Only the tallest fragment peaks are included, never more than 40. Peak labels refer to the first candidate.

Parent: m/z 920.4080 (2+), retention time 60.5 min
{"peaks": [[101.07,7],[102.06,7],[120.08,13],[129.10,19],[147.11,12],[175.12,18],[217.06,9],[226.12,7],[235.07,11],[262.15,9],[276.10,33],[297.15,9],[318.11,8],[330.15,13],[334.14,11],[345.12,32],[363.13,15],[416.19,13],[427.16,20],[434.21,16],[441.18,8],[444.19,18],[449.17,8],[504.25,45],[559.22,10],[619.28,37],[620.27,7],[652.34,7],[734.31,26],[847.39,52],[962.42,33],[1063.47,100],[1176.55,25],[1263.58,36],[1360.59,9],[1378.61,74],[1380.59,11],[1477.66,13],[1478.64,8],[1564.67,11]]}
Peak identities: y1 +R = 175.12, y2 +S = 262.15, y4 +NQ = 504.25, y5 +D = 619.28, y6 +D = 734.31, y7 +L = 847.39, y8 +D = 962.42, y9 +T = 1063.47, y10 +I = 1176.55, y11 +S = 1263.58, y12 +D = 1378.61, y13 +V = 1477.66, b3 +GAM[+15.9949] = 276.10, b4 +S = 363.13, y12-H2O = 1360.59, b4-H2O = 345.12, b5-H2O = 444.19, b6-H2O = 559.22, a2 = 101.07, int M[+15.9949]S-H2O = 217.06, int M[+15.9949]S = 235.07, int M[+15.9949]SV = 334.14, int M[+15.9949]SVD = 449.17
Likeliest peptide: GAM[+15.9949]SVDSITDLDDNQSR, probability 99%
Monoisotopic mass: 1838.7952 Da
Precursor error: +3.4 ppm
Matched intensity: 77%

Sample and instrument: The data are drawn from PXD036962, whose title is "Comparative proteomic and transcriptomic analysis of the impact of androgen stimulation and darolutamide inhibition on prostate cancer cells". The sample material stems from Homo sapiens. The sample: strain: VCaP; material: prostate cancer cell line. Protease: trypsin. MS/MS on Q Exactive Plus, fragmentation by HCD.